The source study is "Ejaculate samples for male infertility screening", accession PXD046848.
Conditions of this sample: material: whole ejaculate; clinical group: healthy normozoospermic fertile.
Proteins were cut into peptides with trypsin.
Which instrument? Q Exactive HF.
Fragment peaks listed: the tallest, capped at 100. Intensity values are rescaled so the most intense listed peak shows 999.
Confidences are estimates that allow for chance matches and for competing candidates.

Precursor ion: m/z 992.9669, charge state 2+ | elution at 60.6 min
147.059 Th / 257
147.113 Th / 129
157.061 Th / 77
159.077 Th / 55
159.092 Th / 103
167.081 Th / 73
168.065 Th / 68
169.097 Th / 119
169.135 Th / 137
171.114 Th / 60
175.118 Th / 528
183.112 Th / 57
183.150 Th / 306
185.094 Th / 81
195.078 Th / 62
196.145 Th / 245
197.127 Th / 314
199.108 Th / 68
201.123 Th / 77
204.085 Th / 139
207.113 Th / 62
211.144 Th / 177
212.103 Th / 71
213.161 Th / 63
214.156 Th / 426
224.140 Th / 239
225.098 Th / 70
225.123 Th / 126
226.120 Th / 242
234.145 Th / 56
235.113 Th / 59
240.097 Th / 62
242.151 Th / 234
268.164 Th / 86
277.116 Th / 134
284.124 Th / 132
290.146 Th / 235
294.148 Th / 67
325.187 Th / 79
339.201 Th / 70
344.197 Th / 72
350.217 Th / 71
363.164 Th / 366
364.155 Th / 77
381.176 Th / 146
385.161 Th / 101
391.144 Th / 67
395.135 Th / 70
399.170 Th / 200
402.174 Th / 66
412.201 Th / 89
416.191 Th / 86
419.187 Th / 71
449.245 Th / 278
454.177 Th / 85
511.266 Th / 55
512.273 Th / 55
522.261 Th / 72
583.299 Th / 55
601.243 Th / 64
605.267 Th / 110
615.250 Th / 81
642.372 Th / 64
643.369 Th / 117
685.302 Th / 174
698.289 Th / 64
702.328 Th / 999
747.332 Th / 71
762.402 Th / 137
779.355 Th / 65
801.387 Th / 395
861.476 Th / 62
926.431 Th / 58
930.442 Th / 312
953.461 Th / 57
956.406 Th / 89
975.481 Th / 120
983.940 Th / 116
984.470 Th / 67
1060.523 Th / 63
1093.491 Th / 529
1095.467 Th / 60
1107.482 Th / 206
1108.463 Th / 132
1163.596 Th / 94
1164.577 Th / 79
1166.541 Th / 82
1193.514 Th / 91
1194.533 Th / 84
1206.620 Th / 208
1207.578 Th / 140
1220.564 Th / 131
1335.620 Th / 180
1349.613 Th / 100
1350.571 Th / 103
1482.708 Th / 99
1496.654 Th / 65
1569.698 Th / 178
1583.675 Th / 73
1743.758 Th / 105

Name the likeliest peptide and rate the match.
QLC(pam)SFEIYEVPWEDR
Confidence in the match: strong, 90%
Other possibilities: none in contention

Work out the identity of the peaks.
Imm-W (159.092), VP-CO internal (169.135), y1 (175.118), VP internal (197.127), a2 (214.156), b2-H2O (224.140), b2-NH3 (225.123), b2 (242.151), FE internal (277.116), y2 (290.146), b3-NH3 (399.170), b3 (416.191), y3 (419.187), y4 (605.267), y5-NH3 (685.302), y5 (702.328), b6 (779.355), y6 (801.387), y7 (930.442), prec-H2O++ (983.940), y8 (1093.491), b9-H2O (1166.541), y10 (1335.620), y11 (1482.708), y12 (1569.698), y13 (1743.758)

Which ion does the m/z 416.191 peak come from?
The ion b3 accounts for m/z 416.191: the first 3 residues (QLC), charge 1+.